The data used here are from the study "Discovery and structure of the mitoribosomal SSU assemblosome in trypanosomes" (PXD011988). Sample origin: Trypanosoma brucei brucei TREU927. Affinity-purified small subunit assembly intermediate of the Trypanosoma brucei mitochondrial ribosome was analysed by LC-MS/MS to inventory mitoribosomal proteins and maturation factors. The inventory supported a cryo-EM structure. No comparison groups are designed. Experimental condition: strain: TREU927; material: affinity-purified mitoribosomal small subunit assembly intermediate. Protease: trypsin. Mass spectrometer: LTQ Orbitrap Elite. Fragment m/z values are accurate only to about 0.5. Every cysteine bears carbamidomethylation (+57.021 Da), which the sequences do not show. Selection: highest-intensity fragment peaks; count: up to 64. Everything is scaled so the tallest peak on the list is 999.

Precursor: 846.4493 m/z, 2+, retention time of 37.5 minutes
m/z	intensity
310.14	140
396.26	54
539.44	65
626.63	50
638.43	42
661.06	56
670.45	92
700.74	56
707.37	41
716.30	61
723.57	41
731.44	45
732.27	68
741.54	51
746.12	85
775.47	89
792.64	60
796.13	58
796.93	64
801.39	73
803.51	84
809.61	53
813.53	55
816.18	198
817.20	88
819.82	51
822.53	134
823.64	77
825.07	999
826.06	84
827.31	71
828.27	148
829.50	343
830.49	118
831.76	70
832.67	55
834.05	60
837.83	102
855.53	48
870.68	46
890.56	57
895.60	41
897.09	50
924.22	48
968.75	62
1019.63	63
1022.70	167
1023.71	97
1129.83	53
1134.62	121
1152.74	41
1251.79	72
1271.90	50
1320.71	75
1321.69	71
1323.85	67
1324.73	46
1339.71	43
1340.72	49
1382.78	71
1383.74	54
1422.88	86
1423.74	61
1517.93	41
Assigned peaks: 822.53 (y6); 1022.70 (y8); 1323.85 (y11); 1422.88 (y12); 670.45 (b6); 741.54 (b7); 870.68 (b8); 1271.90 (b11); 1517.93 (b13); 1134.62 (y9-NH3); 723.57 (b7-H2O); 837.83 (p-H2O²⁺); 823.64 (y6 13C); 1023.71 (y8 13C); 1324.73 (y11 13C); 1423.74 (y12 13C)
Possible peptides:
- IRVTAEAECLQVFR: 90%
Formula: C73H122N22O22S; Precursor mass error: +0.9 ppm; Bond coverage: 7 of 13; Taxon: Trypanosoma brucei; Order not fixed by the main ion series: I1-R2, T4-E6, C9-Q11, V12-F13